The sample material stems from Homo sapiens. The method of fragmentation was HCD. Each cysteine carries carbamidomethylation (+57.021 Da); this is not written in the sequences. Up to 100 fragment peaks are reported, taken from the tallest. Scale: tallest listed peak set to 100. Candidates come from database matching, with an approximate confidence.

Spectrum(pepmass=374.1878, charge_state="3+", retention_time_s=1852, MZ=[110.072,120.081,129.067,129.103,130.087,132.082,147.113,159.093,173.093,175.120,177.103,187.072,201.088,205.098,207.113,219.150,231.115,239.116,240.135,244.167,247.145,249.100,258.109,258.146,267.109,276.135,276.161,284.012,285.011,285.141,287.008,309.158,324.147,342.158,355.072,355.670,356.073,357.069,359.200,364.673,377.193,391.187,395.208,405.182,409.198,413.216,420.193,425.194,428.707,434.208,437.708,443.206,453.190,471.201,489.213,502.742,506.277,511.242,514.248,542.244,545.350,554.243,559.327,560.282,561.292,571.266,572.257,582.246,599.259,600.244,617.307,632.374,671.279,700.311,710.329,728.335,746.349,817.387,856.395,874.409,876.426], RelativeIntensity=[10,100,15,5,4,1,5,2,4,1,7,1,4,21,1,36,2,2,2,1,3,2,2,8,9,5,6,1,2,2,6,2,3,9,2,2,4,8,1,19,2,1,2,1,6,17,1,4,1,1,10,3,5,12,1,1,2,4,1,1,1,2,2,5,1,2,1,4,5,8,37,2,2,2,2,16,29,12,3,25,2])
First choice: VFGAEGFHEK
Match confidence: secure
Theoretical neutral mass: 1119.5349 Da
Mass error: +5.9 ppm
Explained intensity: 81%
From protein: Leupaxin (LPXN, O60711)
Measured neutral mass: 1119.542 Da
Order not shown by the fragments: H8-E9
Peak identities: 120.081 imm F; 617.307 y5; 219.150 a2; 746.349 y6; 874.409 y8; 205.098 FG internal; 364.673 y6-H2O^2; 413.216 y3; 728.335 y6-H2O; 129.067 GA internal; 817.387 y7; 471.201 EGFH internal; 110.072 imm H; 437.708 y8^2; 267.109 HE internal; 342.158 GFH internal; 258.146 y2-H2O; 177.103 FG-CO internal; 409.198 y7^2; 560.282 y4; 129.103 y1-H2O; 147.113 y1; 276.135 FGA internal; 511.242 y9^2; 173.093 AE-CO internal; 201.088 AE internal; 130.087 y1-NH3; 247.145 b2; 856.395 y8-H2O; 309.158 y5^2; 258.109 GAE internal; 395.208 y3-H2O; 239.116 HE-CO internal; 249.100 HE-H2O internal; 187.072 EG internal; 428.707 y8-H2O^2; 207.113 y3^2